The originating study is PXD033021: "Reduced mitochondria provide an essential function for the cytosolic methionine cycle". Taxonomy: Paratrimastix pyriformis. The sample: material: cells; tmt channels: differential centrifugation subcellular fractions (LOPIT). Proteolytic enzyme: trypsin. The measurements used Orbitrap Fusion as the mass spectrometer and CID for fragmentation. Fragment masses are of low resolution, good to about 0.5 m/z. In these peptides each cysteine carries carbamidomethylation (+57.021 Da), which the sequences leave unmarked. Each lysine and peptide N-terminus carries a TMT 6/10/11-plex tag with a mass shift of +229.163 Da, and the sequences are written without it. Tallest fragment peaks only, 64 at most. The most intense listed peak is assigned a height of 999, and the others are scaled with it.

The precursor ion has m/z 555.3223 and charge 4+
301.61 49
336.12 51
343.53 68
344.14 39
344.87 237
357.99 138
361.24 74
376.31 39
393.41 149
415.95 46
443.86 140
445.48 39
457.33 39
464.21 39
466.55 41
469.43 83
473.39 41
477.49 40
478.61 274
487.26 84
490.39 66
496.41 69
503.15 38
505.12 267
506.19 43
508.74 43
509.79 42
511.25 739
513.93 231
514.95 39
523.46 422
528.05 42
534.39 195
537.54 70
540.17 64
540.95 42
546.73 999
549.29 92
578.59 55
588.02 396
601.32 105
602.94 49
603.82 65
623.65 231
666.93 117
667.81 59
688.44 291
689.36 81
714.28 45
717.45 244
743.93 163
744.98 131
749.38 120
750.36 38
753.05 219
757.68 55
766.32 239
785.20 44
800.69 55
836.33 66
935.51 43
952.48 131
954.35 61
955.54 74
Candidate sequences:
1) DQQIATSAEKPNTK, probability 99%
Elemental formula: C87[13C]12H167N22[15N]3O31 | Theoretical neutral mass: 2217.2573 Da | Bond coverage: 8 of 13 | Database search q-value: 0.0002
Explained peaks: 688.44: y4, 717.45: y9++, 766.32: b10++, 344.87: y4++, 513.93: b8-H2O++, 623.65: y7++, 753.05: y10++, 393.41: b5++, 443.86: b6++, 666.93: y8++, 601.32: b3, 487.26: b7++, 689.36: y4 isotope, 714.28: b4, 473.39: b2, 376.31: y1